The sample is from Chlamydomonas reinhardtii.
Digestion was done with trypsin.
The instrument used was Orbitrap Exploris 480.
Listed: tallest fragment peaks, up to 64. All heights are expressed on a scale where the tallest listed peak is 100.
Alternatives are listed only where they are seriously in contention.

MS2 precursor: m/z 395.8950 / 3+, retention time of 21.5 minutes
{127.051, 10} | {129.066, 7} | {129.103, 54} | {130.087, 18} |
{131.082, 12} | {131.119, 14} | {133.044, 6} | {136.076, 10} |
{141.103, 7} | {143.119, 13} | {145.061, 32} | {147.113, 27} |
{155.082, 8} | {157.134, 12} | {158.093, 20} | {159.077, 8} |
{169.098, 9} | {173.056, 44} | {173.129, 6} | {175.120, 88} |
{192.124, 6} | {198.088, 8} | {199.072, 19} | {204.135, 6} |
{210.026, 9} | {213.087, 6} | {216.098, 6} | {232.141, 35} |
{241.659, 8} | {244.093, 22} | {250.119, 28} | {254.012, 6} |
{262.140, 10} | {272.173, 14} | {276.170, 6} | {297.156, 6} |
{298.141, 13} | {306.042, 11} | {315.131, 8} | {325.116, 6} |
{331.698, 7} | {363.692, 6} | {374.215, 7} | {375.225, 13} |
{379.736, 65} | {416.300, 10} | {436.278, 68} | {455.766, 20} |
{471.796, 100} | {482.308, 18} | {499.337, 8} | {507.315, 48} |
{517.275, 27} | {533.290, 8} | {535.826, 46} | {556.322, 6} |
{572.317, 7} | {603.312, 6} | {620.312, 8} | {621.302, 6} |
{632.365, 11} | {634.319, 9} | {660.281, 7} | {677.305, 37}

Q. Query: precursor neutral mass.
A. Using (m/z − 1.00728) × 3, the mass is 1184.663 Da.

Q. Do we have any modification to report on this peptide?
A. Nope.

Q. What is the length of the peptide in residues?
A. It has 11 residues.

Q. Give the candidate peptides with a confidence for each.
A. DGAALEGRKLR
Confidence in the match: 0.99

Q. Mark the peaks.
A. 175.120 y1 | 416.300 y3 | 379.736 y6++ | 436.278 y7++ | 471.796 y8++ | 507.315 y9++ | 535.826 y10++ | 173.056 b2 | 244.093 b3 | 315.131 b4 | 158.093 y1-NH3 | 145.061 a2 | 216.098 a3 | 129.066 int. GA

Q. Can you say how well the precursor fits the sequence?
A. The error is +0.5 ppm, given a calculated m/z of 395.8948.

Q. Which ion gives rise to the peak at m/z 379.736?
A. The m/z 379.736 peak is y6++, meaning the last 6 residues (EGRKLR), charge 2+.